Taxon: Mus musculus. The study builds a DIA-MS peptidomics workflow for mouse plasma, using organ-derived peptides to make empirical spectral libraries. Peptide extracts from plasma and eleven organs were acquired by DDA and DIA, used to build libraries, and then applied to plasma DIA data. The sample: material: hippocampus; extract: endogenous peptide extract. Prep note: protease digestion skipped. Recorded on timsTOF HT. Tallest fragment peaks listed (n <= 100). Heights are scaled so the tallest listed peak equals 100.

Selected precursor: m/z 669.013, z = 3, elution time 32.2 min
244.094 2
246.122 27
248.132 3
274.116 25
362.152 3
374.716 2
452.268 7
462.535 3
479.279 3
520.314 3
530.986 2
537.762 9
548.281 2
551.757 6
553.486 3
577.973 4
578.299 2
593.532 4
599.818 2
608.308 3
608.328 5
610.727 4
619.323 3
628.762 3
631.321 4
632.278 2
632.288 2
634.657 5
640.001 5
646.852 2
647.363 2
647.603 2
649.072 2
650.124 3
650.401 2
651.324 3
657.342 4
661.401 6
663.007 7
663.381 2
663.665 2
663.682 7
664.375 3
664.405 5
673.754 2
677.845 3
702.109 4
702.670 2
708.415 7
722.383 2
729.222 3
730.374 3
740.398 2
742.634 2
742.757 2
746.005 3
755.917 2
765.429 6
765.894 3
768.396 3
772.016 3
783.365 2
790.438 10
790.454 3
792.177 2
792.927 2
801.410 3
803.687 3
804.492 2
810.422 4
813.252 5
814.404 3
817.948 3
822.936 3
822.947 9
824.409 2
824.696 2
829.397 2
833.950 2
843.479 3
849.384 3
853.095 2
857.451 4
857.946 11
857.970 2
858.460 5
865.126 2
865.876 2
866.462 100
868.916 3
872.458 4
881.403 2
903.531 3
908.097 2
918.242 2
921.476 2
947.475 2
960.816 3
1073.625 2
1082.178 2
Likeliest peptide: SWSDNWRGIIESKRASL - 99%
Mods: none
Calculated mass: 2004.0177 Da
Matched intensity: 50%
From protein: 5'(3')-deoxyribonucleotidase, cytosolic type (Nt5c, Q9JM14)
Organism: Mus musculus
Peaks accounted for:
866.462: y15++
246.122: a2
274.116: b2
857.946: y15-NH3++
790.438: y7
822.947: y14++
663.007: parent-H2O+++
708.415: y12++
452.268: y8++
551.757: b9++
661.401: y6
765.429: y13++
640.001: y16+++
857.451: y15-H2O++
577.973: y15+++
903.531: y8
608.308: b10++
1073.625: y10